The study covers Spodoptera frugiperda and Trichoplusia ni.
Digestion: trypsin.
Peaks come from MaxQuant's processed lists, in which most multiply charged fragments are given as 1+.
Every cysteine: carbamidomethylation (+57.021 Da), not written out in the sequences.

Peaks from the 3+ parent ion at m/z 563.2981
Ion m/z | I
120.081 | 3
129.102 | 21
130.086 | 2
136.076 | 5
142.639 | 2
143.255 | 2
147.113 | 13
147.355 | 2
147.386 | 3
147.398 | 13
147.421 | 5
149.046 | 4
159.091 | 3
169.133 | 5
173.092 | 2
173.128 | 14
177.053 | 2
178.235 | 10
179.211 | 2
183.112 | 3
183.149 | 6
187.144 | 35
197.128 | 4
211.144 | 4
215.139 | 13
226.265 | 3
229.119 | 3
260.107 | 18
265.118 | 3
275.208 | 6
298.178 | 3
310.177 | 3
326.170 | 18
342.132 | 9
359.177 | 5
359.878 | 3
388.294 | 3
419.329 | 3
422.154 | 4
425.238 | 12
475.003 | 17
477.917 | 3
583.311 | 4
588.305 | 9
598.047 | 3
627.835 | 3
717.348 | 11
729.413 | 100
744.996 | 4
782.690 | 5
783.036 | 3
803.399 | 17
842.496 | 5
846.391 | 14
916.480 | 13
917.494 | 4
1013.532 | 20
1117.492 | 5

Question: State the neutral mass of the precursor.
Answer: In daltons, 1686.872, from (m/z − 1.00728) × 3.

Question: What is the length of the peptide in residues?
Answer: Peptide length = 14 residues.

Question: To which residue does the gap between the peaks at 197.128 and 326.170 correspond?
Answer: The gap amounts to 129.042; the matching residue is glutamate (E) at residue mass 129.043.

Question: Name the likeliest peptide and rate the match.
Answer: PVEVYEELPDELKK (confidence 99%)

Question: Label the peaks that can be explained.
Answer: 729.413 = y6, 129.102 = y1-H2O, 326.170 = b3, 846.391 = b7, 147.113 = y1, 425.238 = b4, 717.348 = b6, 588.305 = b5, 342.132 = internal PDE, 183.149 = internal LP-CO, 275.208 = y2, 169.133 = a2, 842.496 = y7, 136.076 = imm. Y, 211.144 = internal LP, 197.128 = b2, 583.311 = internal PDELK, 422.154 = internal YEE, 388.294 = y3, 229.119 = internal VE, 298.178 = a3, 130.086 = y1-NH3

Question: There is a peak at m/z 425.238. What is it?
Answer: Assignment for m/z 425.238: b4, i.e. the first 4 residues (PVEV), charge 1+.

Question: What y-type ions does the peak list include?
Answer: y1, y2, y3, y6 and y7.